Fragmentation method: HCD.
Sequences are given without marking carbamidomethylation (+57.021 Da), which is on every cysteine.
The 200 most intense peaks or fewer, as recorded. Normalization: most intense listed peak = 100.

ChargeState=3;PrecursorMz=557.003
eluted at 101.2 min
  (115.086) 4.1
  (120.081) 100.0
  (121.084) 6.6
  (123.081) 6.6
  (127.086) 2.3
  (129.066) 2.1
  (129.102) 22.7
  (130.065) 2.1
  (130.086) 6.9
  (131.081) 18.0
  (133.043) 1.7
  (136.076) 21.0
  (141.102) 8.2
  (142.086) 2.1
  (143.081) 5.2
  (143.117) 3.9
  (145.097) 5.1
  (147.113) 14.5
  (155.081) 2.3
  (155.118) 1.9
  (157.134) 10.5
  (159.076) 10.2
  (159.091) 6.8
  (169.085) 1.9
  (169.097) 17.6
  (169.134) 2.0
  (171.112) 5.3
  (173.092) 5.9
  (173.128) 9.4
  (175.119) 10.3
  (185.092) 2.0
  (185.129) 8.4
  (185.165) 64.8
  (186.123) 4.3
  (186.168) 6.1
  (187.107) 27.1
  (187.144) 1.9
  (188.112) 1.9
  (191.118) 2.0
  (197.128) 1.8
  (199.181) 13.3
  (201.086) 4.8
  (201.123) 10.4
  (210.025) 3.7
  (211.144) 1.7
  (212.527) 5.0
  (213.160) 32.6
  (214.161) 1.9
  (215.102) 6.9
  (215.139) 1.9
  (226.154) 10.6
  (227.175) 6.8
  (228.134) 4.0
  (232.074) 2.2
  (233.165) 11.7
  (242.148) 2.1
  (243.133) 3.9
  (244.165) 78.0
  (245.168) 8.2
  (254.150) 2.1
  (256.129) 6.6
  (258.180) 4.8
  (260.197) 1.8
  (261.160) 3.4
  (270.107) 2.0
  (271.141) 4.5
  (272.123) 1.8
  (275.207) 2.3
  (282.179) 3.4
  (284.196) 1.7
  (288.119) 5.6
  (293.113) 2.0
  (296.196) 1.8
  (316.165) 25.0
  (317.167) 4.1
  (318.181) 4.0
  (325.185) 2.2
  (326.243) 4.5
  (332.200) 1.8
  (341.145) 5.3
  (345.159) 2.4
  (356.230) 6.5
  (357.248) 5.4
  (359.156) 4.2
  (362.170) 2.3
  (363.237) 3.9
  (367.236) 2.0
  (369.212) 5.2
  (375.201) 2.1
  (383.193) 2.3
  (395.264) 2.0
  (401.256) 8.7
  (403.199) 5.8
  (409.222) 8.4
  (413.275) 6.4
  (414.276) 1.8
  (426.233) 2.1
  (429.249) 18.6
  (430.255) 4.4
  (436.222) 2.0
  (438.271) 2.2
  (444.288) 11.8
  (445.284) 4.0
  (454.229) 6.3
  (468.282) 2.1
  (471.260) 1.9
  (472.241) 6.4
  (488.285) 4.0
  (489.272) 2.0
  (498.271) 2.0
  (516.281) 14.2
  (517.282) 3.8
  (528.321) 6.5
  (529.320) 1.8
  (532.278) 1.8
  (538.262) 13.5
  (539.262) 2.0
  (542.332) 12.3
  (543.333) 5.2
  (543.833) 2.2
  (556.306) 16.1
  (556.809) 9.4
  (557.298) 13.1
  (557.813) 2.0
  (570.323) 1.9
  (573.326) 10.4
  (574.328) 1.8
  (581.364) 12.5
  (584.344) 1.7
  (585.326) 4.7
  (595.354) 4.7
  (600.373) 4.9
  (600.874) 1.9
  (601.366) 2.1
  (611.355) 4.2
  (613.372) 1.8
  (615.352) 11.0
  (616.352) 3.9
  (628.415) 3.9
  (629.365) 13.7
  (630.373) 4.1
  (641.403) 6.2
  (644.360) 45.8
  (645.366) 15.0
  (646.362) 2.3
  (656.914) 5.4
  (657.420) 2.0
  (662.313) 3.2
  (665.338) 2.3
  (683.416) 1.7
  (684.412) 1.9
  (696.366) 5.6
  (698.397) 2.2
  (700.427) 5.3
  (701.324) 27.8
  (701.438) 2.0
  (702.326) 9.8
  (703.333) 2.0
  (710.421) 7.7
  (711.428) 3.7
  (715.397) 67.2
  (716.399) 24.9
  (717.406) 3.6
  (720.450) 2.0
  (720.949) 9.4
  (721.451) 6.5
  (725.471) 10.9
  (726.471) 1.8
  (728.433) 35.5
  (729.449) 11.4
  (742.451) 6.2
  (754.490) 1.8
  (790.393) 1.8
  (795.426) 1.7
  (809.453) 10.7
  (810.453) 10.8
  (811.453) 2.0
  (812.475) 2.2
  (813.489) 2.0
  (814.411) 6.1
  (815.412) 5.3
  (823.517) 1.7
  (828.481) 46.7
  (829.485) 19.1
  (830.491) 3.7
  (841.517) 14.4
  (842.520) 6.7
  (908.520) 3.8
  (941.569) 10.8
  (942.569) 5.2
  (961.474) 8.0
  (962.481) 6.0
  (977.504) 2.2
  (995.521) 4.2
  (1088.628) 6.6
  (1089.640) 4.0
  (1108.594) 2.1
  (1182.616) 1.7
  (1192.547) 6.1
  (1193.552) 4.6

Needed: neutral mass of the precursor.
1667.987 Da, calculated as (m/z − 1.00728) × 3.

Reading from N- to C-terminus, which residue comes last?
Lysine, i.e. K.

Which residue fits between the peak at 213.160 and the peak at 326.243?
The gap equals 113.083 and corresponds to leucine or isoleucine (L/I), which has a residue mass of 113.084.

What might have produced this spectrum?
  IVLSPAFILAAESLPK (confidence 99%)

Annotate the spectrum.
147.113 y1, 244.165 y2, 357.248 y3, 573.326 y5, 644.360 y6, 715.397 y7, 828.481 y8, 941.569 y9, 1088.628 y10, 213.160 b2, 326.243 b3, 413.275 b4, 581.364 b6, 728.433 b7, 841.517 b8, 129.102 y1-18, 130.086 y1-17, 226.154 y2-18, 395.264 b4-18, 710.421 b7-18, 185.165 a2, 115.086 AA-28 internal, 141.102 PA-28 internal, 143.081 AA internal, 157.134 LA-28 internal, 169.097 PA internal, 173.092 AE-28 internal, 173.128 LS-28 internal, 185.092 SP internal, 185.129 LA internal, 199.181 IL-28 internal, 201.086 AE internal, 201.123 LS internal, 211.144 LP internal, 227.175 IL internal, 233.165 FI-28 internal, 256.129 SPA internal, 261.160 FI internal, 270.107 AES-18 internal, 272.123 AAE internal, 288.119 AES internal, 316.165 PAF internal, 359.156 AAES internal, 369.212 LSPA internal, 403.199 SPAF internal, 429.249 PAFI internal, 445.284 AFIL internal, 542.332 PAFIL internal, 613.372 PAFILA internal, 120.081 Imm-F, 121.084 Imm-F 13C, 186.168 a2 13C, 214.161 b2 13C, 245.168 y2 13C, 317.167 PAF internal 13C, 414.276 b4 13C, 430.255 PAFI internal 13C, 543.333 PAFIL internal 13C, 574.328 y5 13C, 645.366 y6 13C, 711.428 b7-18 13C, 716.399 y7 13C, 717.406 y7 13C2, 829.485 y8 13C, 830.491 y8 13C2, 842.520 b8 13C, 942.569 y9 13C, 1089.640 y10 13C

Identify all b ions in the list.
b2, b3, b4, b6, b7 and b8.

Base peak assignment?
m/z 120.081 corresponds to Imm-F, i.e. the immonium ion of phenylalanine.

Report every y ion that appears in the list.
y1, y2, y3, y5, y6, y7, y8, y9 and y10.

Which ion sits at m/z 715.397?
The peak at m/z 715.397 is the ion y7, which here means the last 7 residues (AAESLPK), charge 1+.